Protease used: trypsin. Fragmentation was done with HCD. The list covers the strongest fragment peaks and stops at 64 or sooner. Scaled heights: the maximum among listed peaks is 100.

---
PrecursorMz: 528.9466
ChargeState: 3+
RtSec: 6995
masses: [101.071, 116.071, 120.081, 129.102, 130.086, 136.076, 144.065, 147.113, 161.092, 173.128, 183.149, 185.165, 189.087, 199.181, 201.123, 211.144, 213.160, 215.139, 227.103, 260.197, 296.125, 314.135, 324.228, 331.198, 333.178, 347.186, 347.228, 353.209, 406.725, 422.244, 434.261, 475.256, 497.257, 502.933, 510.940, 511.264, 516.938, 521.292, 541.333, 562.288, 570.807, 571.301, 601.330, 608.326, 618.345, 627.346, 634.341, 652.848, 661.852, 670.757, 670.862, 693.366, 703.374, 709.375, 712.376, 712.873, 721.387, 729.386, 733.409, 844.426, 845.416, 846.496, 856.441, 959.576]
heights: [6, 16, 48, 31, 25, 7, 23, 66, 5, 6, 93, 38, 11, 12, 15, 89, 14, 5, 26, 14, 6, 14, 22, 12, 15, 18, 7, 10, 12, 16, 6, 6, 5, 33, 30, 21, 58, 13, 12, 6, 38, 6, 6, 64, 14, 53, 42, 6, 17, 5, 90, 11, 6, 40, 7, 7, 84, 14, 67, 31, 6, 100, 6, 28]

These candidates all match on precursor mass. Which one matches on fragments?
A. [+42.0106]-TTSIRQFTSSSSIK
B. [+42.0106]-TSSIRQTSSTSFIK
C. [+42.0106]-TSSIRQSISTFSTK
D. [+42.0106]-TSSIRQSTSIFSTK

(A)
Counting the matched b and y ions gives 15 for A, 5 for B, 4 for C and 4 for D.

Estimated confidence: 0.99
Annotation: immonium Q at 101.071; a1 at 116.071; immonium F at 120.081; y1-H2O at 129.102; y1-NH3 at 130.086; b1 at 144.065; y1 at 147.113; internal-TS-CO at 161.092; internal-SI-CO at 173.128; internal-TS at 189.087; internal-SI at 201.123; b2-H2O at 227.103; y2 at 260.197; b3-H2O at 314.135; y3 at 347.228; y4 at 434.261; y5 at 521.292; y10-NH3++ at 562.288; y10++ at 570.807; b5 at 601.330; y6 at 608.326; y11-H2O++ at 618.345; y11++ at 627.346; y12-H2O++ at 661.852; y12++ at 670.862; y7 at 709.375; y13-NH3++ at 712.873; y13++ at 721.387; b6 at 729.386; y8 at 856.441